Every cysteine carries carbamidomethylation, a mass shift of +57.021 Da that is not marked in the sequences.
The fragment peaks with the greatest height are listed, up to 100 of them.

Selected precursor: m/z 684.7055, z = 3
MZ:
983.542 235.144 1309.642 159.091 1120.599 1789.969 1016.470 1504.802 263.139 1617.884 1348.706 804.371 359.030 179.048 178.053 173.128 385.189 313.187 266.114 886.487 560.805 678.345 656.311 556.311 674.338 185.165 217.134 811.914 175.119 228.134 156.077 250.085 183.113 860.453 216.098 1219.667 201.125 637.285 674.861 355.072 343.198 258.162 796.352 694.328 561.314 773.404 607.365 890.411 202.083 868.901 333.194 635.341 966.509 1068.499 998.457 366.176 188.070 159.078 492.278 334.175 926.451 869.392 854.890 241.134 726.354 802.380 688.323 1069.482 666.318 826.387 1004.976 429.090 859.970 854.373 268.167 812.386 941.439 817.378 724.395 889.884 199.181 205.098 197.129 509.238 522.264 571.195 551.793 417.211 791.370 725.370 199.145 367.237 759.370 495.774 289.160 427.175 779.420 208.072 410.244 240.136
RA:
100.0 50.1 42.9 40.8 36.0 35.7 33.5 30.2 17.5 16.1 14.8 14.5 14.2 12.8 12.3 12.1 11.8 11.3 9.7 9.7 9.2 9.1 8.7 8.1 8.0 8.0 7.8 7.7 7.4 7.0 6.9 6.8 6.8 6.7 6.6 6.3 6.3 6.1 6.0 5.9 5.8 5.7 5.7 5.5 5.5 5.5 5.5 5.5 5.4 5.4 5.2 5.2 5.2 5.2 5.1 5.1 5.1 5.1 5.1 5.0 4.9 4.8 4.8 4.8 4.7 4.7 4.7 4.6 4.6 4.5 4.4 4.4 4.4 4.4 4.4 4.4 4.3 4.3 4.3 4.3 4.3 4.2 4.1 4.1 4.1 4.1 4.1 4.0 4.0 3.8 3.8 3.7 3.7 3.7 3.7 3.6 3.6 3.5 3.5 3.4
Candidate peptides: {"YVATLGVEVHPLVFHTNR": "high, 99%"}
Formula: C95H146N26O25; Explained intensity: 43%; Backbone bonds with an ion: 14 of 17; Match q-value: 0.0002; From protein: GTP-binding nuclear protein Ran (Ran, P62827); Location: 39-56
Marked peaks:
983.542 → y8
235.144 → a2
1120.599 → y9
1789.969 → y16
1504.802 → y13
263.139 → b2
1617.884 → y14
1348.706 → y11
886.487 → y7
560.805 → y9^2
674.338 → y5
175.119 → y1
216.098 → int(TN)
1219.667 → y10
674.861 → y11^2
343.198 → int(ATLG)
773.404 → y6
966.509 → y8-NH3
366.176 → int(EVH)
492.278 → y8^2
334.175 → b3
859.970 → y15^2
724.395 → y12^2
551.793 → y9-H2O^2
417.211 → b4-H2O
289.160 → y2

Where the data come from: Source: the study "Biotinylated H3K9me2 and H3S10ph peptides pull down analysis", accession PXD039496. The origin of the sample is Mus musculus. The sample: strain: EGFP-SSC cell line; material: spermatogonial stem cell lysate; time: 48 h differentiation co-culture; extract: biotin-streptavidin peptide pull-down, on-bead digest. Digestion protease: trypsin. The instrument was Orbitrap Fusion Lumos. Charge deconvolution was applied to those fragments whose charge was readable.